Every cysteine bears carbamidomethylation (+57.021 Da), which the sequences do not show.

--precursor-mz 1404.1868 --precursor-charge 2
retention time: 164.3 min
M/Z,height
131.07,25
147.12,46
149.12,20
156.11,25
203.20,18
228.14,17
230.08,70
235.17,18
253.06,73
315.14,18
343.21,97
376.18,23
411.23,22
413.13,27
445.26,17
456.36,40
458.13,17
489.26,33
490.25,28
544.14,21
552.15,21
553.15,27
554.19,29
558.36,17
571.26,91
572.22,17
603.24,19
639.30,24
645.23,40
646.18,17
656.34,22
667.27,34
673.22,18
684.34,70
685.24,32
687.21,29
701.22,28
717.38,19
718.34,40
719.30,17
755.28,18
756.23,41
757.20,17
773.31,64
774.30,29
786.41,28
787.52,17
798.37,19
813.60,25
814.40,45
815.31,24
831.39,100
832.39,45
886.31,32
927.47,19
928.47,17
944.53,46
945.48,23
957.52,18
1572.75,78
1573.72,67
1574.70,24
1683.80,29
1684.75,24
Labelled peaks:
156.11  y1 +H
253.06  y2 +P
413.13  y3 +C
544.14  y4 +M
645.23  y5 +T
773.31  y6 +Q
886.31  y7 +I
957.52  y8 +A
1572.75  y13
230.08  b2 +DN
343.21  b3 +I
456.36  b4 +I
571.26  b5 +D
684.34  b6 +L
831.39  b7 +F
944.53  b8 +L
235.17  y2-H2O
755.28  y6-H2O
1683.80  y14-NH3
553.15  b5-H2O
554.19  b5-NH3
667.27  b6-NH3
814.40  b7-NH3
927.47  b8-NH3
315.14  a3
656.34  a6
572.22  b5 isotope
646.18  y5 isotope
685.24  b6 isotope
774.30  y6 isotope
815.31  b7-NH3 isotope
832.39  b7 isotope
945.48  b8 isotope
1573.72  y13 isotope
1684.75  y14-NH3 isotope
Best hit: DNIIDLFLYQPQYLNAIQTMCPH
Posterior probability: 99%
Chemical formula: C127H191N31O37S2 | Theoretical neutral mass: 2806.3459 Da | Precursor mass error: +4.7 ppm | Matched intensity: 68% | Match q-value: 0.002 | Protein match: Eukaryotic translation initiation factor 3 subunit E (Eif3e, P60229) | Position in protein: 230-252 | Protein's organism: Mus musculus | Precursor neutral mass: 2806.359 Da | Peptide ends: one end was not made by the enzyme

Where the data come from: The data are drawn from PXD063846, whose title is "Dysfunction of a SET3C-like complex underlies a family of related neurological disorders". Source organism: Mus musculus. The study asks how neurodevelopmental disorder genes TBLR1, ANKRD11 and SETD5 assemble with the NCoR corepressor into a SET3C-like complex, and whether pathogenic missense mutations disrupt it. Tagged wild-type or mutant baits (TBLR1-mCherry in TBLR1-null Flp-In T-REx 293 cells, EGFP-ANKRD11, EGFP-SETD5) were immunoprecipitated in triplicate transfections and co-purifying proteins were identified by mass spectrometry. Enzyme: trypsin. These are HCD spectra. Fragment tolerance: 0.5 m/z.